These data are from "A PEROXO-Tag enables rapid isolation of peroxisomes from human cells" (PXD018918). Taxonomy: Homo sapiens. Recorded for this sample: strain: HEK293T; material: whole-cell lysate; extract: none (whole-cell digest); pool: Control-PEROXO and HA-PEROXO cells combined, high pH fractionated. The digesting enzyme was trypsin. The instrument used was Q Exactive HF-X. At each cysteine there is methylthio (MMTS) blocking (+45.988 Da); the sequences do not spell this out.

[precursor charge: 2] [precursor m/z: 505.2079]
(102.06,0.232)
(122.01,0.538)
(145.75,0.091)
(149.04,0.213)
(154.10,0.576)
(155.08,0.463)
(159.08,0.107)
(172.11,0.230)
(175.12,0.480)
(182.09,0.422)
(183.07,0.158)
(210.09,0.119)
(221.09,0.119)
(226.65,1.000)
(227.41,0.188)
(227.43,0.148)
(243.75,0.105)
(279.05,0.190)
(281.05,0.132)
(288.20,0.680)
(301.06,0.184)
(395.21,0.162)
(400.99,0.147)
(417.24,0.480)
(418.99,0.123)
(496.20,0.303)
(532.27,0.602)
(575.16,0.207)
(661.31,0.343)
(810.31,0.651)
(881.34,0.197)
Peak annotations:
ion	m/z
y2+	288.20
y6+	810.31
y4+	532.27
y3+	417.24
y1+	175.12
b2-H2O+	182.09
y5+	661.31
p-H2O++	496.20
imm. E	102.06
a2+	172.11
y7+	881.34
CE internal	279.05
b2-NH3+	183.07
Leading candidate: QACEDELR
Assignment confidence: secure
Competing matches: n/a
Modifications: only the fixed ones
Elemental formula: C38H64N12O16S2
Precursor mass error: +0.8 ppm
Bond coverage: 7 of 7
From protein: E3 ubiquitin-protein ligase BRE1B (RNF40, O75150)
Position in protein: 67-74
Precursor neutral mass: 1008.401 Da
Residues the ladder does not order: none